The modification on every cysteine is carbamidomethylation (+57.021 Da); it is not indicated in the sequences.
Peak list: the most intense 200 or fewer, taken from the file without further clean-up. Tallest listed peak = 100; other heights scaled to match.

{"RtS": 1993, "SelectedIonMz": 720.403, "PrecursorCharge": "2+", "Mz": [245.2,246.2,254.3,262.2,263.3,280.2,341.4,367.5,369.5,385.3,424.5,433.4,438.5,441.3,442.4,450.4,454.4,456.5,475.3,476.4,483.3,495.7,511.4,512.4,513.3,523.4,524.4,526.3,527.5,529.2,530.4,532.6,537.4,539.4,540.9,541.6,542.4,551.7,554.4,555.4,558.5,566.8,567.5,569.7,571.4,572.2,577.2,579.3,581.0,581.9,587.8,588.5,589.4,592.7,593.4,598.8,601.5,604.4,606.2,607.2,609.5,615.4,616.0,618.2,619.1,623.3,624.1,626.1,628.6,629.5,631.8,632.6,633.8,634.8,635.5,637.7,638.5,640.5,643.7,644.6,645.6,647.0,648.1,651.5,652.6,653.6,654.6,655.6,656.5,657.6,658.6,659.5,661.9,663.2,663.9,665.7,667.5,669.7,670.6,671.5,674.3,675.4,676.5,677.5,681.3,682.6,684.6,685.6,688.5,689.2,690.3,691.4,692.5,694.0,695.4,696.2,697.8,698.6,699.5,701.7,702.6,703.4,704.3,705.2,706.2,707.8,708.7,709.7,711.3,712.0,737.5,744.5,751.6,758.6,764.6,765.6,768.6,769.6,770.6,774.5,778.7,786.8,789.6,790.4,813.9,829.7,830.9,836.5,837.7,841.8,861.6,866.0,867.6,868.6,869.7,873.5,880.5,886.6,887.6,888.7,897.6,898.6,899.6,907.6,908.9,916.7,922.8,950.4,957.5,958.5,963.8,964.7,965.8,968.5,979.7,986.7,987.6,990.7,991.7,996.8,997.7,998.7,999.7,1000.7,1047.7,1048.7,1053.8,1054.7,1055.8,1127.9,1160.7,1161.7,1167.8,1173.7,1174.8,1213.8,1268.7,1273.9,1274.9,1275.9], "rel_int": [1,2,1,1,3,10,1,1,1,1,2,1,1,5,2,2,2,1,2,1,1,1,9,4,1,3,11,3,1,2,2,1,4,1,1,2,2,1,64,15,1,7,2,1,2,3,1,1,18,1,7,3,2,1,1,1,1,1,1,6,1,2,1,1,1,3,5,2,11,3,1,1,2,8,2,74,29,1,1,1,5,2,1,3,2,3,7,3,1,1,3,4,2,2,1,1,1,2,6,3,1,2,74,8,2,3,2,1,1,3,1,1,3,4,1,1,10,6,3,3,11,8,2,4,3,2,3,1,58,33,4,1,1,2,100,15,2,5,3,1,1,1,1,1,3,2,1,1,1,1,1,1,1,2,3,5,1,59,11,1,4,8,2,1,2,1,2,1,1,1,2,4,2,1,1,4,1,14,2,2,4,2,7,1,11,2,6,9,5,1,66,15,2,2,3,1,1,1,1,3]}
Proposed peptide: RGVQIPLPEGINF (very strong, 99%)
Modifications: none; Intensity explained: 52%; Bonds covered: 7 of 12; Residues whose order the peaks leave open: R1-Q4, P8-E9, N12-F13
Assignments: 263.3 y2-NH3, 280.2 y2, 441.3 b4, 442.4 b4 M+1, 450.4 y4, 524.4 b10++, 537.4 b5-NH3, 554.4 b5, 555.4 b5 M+1, 581.0 b11++, 651.5 b6, 659.5 y6-NH3, 676.5 y6, 677.5 y6 M+1, 711.3 parent-H2O++, 764.6 b7, 765.6 b7 M+1, 886.6 y8, 887.6 y8 M+1, 990.7 b9, 991.7 b9 M+1, 999.7 y9, 1000.7 y9 M+1, 1047.7 b10, 1048.7 b10 M+1, 1160.7 b11, 1161.7 b11 M+1

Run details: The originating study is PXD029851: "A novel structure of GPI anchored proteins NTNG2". Organism: Homo sapiens. Sample details: strain: Expi293F; material: purified protein from PI-PLC-released cell supernatant; genotype: transient expression of HA-NTNG2; extract: HA affinity purification, in-gel chymotrypsin digest. Protease: chymotrypsin. Data acquired on LTQ Orbitrap Velos. The fragment scans are low resolution (about ±0.5 m/z).